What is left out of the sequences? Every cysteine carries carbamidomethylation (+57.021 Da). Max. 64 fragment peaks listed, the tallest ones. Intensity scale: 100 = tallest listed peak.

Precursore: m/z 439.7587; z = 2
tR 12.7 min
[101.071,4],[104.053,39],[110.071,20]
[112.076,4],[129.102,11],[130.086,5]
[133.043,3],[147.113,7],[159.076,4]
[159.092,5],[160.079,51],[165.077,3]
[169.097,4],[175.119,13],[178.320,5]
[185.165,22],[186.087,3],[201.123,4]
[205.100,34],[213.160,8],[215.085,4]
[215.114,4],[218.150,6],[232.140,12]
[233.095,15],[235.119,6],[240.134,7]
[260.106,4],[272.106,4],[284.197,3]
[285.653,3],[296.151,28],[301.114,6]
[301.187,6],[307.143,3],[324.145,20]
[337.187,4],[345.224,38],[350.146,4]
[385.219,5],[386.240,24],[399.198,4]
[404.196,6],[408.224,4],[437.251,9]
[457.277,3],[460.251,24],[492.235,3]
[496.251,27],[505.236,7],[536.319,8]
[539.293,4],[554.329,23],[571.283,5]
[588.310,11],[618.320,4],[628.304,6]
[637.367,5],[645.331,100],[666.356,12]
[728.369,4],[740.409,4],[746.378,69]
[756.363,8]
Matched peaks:
147.113  y1
399.198  y3
496.251  y4
666.356  y6
213.160  b2
284.197  b3
129.102  y1-H2O
130.086  y1-NH3
185.165  a2
110.071  immonium H
Assignment: VIAVPHDK
Certainty: highly likely, 90%
Alternatives: none
Mods: none | Molecular formula: C40H67N11O11 | Mass error: +0.8 ppm | Bond coverage: 5 of 7
Probably co-isolated: MTGQDIGR, charge 2, m/z 439.21; its peaks: y1 175.119, y2 232.140, b2 233.095, y3 345.224, y4 460.251, y5 588.310, y6 645.331, y7 746.378

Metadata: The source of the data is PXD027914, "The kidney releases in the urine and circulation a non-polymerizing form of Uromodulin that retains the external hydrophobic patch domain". Conditions of this sample: organism: Homo sapiens; method: Orbitrap Fusion Lumos, trypsin digest, EThcD. Digest: trypsin. The experiment used HCD for fragmentation.